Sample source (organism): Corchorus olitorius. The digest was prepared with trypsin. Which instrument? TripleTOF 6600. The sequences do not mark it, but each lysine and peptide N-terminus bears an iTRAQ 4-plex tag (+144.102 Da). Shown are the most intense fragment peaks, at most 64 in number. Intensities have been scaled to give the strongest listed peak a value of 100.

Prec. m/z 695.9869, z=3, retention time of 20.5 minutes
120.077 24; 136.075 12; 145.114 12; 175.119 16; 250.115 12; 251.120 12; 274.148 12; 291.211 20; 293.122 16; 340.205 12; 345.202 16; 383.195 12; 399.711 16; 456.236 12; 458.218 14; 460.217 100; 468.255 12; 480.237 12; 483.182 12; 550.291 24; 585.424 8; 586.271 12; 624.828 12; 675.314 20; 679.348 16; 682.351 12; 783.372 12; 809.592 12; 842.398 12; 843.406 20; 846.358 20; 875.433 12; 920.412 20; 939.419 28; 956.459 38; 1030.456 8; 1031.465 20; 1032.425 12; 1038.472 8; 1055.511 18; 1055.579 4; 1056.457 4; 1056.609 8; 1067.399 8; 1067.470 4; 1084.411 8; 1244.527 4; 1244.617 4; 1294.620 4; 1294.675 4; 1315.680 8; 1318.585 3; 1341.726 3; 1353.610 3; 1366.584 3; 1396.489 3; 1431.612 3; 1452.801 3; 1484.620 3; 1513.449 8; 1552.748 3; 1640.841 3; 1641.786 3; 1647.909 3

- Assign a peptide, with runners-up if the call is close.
  1. EADVDGDGQVNYEEFVR 99%

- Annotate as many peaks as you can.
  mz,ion
136.075,imm Y
175.119,y1
274.148,b1
345.202,b2
460.217,b3
550.291,y4
679.348,y5
842.398,y6
846.358,b7
939.419,y7-17
956.459,y7
1031.465,b9
1038.472,y8-17
1055.511,y8
1244.527,b11

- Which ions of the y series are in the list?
  y1, y4, y5, y6, y7 and y8.